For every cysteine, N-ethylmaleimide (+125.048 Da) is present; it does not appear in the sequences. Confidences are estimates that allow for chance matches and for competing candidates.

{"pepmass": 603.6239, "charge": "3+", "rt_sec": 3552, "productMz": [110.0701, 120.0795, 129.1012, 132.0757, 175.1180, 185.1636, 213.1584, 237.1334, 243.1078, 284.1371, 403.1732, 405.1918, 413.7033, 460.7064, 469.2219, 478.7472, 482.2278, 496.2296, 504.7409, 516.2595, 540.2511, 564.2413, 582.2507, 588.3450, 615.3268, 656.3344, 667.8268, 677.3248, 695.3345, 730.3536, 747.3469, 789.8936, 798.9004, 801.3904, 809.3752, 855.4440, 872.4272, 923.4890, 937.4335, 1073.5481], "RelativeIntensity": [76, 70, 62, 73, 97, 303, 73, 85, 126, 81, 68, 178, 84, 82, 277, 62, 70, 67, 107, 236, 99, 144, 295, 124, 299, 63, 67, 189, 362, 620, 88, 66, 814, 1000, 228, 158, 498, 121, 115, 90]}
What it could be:
1. VHDETINQAADVLCR [firm, 99%]
Modified residues: only the fixed ones; Chemical formula: C75H121N23O27S; Theoretical neutral mass: 1807.8523 Da; Cleavages seen: 11 of 14; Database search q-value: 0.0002; Measured neutral mass: 1807.850 Da
Assignments: 110.07 is Imm-H; 175.12 is y1; 185.16 is internal VL-CO; 213.16 is internal VL; 237.13 is b2; 243.11 is internal NQ; 403.17 is y2; 405.19 is b7^2+; 460.71 is b8-NH3^2+; 469.22 is b8^2+; 496.23 is b9-NH3^2+; 504.74 is b9^2+; 516.26 is y3; 564.24 is b5-H2O; 582.25 is b5; 615.33 is y4; 677.32 is b6-H2O; 695.33 is b6; 730.35 is y5; 801.39 is y6; 809.38 is b7; 872.43 is y7; 937.43 is b8

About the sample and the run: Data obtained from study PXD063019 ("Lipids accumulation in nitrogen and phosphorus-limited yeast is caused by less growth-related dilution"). Species listed for the study: Yarrowia lipolytica and Rhodotorula toruloides. Recorded for this sample: strain: IFO0880; material: cells; method: label-free data-dependent acquisition, Orbitrap Fusion Lumos. Digestion protease: trypsin. Fragmentation | HCD.